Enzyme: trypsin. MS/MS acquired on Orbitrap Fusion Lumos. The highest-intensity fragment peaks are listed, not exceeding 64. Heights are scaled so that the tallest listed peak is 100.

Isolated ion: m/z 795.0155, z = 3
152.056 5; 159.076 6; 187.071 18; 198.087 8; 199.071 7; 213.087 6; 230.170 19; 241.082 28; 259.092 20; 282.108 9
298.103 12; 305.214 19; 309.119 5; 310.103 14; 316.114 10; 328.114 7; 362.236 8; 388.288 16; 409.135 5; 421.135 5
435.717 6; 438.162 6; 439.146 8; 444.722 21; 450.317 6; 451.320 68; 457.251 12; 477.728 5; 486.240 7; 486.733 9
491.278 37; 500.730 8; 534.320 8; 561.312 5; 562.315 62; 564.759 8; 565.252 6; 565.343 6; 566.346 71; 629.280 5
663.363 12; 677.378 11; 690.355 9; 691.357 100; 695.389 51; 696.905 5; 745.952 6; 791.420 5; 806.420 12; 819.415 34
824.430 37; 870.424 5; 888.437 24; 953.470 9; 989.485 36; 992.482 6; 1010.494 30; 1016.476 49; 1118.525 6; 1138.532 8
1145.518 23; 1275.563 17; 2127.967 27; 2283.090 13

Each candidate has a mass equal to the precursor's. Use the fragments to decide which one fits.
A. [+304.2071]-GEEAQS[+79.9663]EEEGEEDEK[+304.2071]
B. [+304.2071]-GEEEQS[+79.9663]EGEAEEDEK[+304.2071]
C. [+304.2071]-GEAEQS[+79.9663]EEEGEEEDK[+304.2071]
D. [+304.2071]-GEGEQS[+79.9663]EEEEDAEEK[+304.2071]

Candidate C.

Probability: 99%
Marked peaks: int(EG-CO) = 159.076, int(EG) = 187.071, int(EE-H2O) = 241.082, int(EE) = 259.092, int(EEG-H2O) = 298.103, tag ion = 305.214, int(EEG) = 316.114, b1 = 362.236, y1 = 451.320, b2 = 491.278, a3 = 534.320, b3 = 562.315, y2 = 566.346, a4 = 663.363, y3-H2O = 677.378, b4 = 691.357, y3 = 695.389, a5 = 791.420, y4-H2O = 806.420, b5 = 819.415, y4 = 824.430, b6-H3PO4 = 888.437, y5 = 953.470, y6-H2O = 992.482, y6 = 1010.494, b9-H3PO4 = 1275.563